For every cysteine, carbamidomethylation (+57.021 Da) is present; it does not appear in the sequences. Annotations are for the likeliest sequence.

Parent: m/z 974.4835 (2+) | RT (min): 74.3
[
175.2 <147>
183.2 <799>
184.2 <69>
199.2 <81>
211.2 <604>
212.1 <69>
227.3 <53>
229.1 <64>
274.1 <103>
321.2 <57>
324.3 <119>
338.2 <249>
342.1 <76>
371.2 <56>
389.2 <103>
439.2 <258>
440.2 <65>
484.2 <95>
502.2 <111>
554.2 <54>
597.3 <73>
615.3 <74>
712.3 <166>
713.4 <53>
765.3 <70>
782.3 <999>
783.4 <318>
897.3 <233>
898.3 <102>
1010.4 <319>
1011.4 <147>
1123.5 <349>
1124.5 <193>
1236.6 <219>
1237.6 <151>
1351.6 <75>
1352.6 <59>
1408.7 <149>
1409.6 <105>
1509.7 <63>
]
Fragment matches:
y1 +R: 175.2
y2 +Y: 338.2
y4 +SE: 554.2
y7 +GGN: 782.3
y8 +D: 897.3
y9 +I: 1010.4
y10 +I: 1123.5
y11 +I: 1236.6
y12 +D: 1351.6
y13 +G: 1408.7
y14 +T: 1509.7
b2 +PL: 211.2
b3 +L: 324.3
b4 +D: 439.2
b6 +TG: 597.3
b7 +D: 712.3
y2-NH3: 321.2
y7-NH3: 765.3
a2: 183.2
b4 iso1: 440.2
b7 iso1: 713.4
y7 iso1: 783.4
y8 iso1: 898.3
y9 iso1: 1011.4
y10 iso1: 1124.5
y11 iso1: 1237.6
y12 iso1: 1352.6
y13 iso1: 1409.6
Peptide: PLLDTGDIIIDGGNSEYR [very strong]
Modified residues: none; Precursor mass error: -3.1 ppm; Explained intensity: 87%; From protein: 6-phosphogluconate dehydrogenase, decarboxylating (PGD, P52209); Termini: one end was not made by the enzyme; Residues the ladder does not order: P1-L2, G12-N14, S15-E16

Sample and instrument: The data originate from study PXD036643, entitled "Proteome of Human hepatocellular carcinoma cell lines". The sample was taken from Homo sapiens. Sample conditions: run type: fraction series; strain: HCCLM3; material: cultured cells; health: hepatocellular carcinoma; medium: DMEM with 10% fetal bovine serum; extract: whole-cell lysate tryptic peptides, high-pH reversed-phase fractionated; fraction: 5. The proteins had been digested by trypsin. Peptides were fragmented with HCD and the spectra were recorded on Q Exactive HF. Fragment m/z values are accurate only to about 0.5.